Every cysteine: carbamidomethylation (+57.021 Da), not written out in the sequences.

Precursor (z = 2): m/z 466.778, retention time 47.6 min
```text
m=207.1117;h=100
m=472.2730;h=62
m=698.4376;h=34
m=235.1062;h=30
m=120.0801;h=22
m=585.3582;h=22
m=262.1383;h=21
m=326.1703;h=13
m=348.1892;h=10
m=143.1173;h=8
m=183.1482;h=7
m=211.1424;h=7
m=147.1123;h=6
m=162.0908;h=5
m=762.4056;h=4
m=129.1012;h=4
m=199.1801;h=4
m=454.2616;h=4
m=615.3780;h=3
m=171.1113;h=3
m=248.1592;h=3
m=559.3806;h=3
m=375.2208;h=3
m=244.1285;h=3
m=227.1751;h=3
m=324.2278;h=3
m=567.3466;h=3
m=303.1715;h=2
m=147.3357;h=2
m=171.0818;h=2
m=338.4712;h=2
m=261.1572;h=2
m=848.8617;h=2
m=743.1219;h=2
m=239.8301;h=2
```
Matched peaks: 147.11 [y1 +K] | 262.14 [y2 +D] | 375.22 [y3 +I] | 472.27 [y4 +P] | 585.36 [y5 +L] | 698.44 [y6 +L] | 235.11 [b2 +SF] | 348.19 [b3 +L] | 129.10 [y1-H2O] | 244.13 [y2-H2O] | 454.26 [y4-H2O] | 567.35 [y5-H2O] | 207.11 [a2] | 183.15 [internal-LP-CO] | 199.18 [internal-LL-CO] | 211.14 [internal-LP] | 227.18 [internal-LL] | 261.16 [internal-FL] | 324.23 [internal-LLP] | 326.17 [internal-PID] | 120.08 [imm F]
ID: SFLLPIDK
Certainty: very strong
Molecular formula: C45H73N9O12
Intensity explained: 89%
Bonds covered: 6 of 7

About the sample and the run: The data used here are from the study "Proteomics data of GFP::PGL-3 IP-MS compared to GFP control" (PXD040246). The sample comes from Caenorhabditis elegans. Recorded for this sample: material: embryos; treatment: heat stress (26 °C); extract: GFP-Trap immunoprecipitation. Peptides were produced with trypsin as the protease. The fragmentation method was HCD, and the measurements were made on Orbitrap Exploris 480.